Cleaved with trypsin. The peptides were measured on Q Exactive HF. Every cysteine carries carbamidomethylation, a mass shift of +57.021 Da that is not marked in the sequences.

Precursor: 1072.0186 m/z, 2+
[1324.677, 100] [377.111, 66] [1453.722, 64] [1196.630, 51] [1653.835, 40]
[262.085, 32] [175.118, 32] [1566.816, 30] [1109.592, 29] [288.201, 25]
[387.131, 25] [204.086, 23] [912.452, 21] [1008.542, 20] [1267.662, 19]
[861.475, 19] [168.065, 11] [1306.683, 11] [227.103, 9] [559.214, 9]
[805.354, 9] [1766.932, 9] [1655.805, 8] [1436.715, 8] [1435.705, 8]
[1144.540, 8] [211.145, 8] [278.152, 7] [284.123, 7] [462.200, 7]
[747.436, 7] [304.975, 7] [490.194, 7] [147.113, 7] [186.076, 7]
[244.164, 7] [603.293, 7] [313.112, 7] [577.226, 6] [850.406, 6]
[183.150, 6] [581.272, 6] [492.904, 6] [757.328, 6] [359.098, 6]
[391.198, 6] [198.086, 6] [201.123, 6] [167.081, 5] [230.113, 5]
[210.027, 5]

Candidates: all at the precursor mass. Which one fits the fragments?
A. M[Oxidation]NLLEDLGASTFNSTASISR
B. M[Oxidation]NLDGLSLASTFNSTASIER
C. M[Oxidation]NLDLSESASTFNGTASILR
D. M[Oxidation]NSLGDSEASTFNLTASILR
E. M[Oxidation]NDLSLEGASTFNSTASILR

E - M[Oxidation]NDLSLEGASTFNSTASILR. How many b and y ions match? 3 for A, 4 for B, 8 for C, 4 for D and 17 for E.

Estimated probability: 0.99
Marked peaks: 1324.677 -> y13, 377.111 -> b3, 1453.722 -> y14, 1196.630 -> y11, 1653.835 -> y16, 262.085 -> b2, 175.118 -> y1, 1566.816 -> y15, 1109.592 -> y10, 288.201 -> y2, 1008.542 -> y9, 1267.662 -> y12, 861.475 -> y8, 1306.683 -> y13-H2O, 559.214 -> b5-H2O, 1766.932 -> y17, 1436.715 -> y14-H2O isotope, 1435.705 -> y14-H2O, 462.200 -> a4, 747.436 -> y7, 490.194 -> b4, 313.112 -> b3-CH4SO, 577.226 -> b5, 359.098 -> b3-H2O, 198.086 -> b2-CH4SO, 201.123 -> internal LS